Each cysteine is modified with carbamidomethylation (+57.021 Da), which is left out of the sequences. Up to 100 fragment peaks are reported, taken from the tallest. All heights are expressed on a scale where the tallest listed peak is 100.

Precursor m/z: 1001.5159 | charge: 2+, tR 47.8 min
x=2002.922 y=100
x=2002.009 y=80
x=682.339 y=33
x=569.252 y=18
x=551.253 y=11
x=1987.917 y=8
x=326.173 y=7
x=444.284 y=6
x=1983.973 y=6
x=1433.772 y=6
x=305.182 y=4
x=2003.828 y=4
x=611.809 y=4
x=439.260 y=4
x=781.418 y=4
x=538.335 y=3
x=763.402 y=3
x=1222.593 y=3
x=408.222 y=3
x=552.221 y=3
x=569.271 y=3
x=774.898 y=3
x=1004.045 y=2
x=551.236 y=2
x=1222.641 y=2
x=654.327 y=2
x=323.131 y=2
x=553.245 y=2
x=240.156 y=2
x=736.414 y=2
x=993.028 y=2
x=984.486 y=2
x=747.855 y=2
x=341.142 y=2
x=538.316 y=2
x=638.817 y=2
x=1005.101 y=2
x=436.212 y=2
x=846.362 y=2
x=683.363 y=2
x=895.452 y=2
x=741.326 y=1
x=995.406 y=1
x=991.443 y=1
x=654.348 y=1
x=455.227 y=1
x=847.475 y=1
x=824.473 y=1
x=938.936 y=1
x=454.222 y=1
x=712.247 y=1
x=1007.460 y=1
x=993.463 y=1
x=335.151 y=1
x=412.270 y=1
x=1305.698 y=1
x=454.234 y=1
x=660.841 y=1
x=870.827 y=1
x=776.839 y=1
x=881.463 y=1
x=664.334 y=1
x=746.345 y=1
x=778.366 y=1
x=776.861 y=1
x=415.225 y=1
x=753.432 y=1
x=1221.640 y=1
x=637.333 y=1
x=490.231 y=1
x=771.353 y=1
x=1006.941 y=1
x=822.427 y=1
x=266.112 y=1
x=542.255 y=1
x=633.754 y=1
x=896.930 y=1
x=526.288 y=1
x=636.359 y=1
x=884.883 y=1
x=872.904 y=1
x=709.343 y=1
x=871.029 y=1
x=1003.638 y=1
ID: [+27.9949]-QSPIDIVPTQAQHDPSLK (prob. 0.40)
Matched peaks: 323.131 b3-18 | 326.173 int. PID | 341.142 b3 | 436.212 b4-18 | 444.284 y4 | 454.234 b4 | 551.253 b5-18 | 552.221 b5-17 | 569.252 b5 | 654.348 a6 | 660.841 y12^2 | 664.334 b6-18 | 682.339 b6 | 763.402 b7-18 | 771.353 b14-17^2 | 774.898 y14^2 | 781.418 b7 | 822.427 y15-18^2 | 895.452 y8 | 1221.640 y11 | 1433.772 y13 | 2002.009 precursor

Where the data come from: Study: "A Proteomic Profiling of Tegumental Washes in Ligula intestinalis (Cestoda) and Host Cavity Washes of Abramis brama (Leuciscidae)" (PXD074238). Washes in PBS with protease inhibitors; SDS lysis, TCEP reduction, chloroacetamide alkylation, S-Trap trypsin digestion; nano-LC on Aurora C18 column, 70-min gradient; timsTOF Pro positive-mode DDA-PASEF. The sample: extract: PBS wash with protease inhibitors. The proteins had been digested by trypsin. MS used: timsTOF Pro.